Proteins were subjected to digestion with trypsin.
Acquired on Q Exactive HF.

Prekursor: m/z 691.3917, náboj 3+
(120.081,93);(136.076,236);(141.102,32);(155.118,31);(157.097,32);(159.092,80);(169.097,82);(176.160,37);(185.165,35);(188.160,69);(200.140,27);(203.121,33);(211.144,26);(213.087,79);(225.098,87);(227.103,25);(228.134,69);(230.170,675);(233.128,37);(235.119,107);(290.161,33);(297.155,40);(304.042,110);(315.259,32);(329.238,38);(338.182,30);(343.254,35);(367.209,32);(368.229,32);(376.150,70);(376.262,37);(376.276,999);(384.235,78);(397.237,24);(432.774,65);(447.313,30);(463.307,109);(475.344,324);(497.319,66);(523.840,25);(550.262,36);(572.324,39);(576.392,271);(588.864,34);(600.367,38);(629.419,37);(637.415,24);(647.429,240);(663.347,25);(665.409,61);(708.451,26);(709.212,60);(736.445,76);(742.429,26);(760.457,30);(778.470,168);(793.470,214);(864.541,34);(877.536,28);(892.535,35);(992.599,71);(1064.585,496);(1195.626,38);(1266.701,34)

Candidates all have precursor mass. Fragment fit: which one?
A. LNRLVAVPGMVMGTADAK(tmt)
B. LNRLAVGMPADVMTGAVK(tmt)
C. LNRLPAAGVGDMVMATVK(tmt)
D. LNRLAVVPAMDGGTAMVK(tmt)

Candidate C. Tally of matched b and y ions: 5 for A, 5 for B, 16 for C and 6 for D.

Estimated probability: 0.99
Ions assigned: 376.276 (y1); 230.170 (whole tag); 1064.585 (b11); 475.344 (y2); 576.392 (y3); 647.429 (y4); 793.470 (b8); 778.470 (y5); 169.097 (internal-PA); 384.235 (b3); 736.445 (b7); 228.134 (b2); 497.319 (b4); 665.409 (b6); 297.155 (internal-PAAG); 1195.626 (b12); 629.419 (y4-H2O); 892.535 (b9); 864.541 (a9); 157.097 (internal-GV); 141.102 (internal-PA-CO); 367.209 (b3-NH3); 760.457 (y5-H2O); 877.536 (y6); 200.140 (a2); 708.451 (a7); 211.144 (internal-LP); 637.415 (a6); 397.237 (b8++)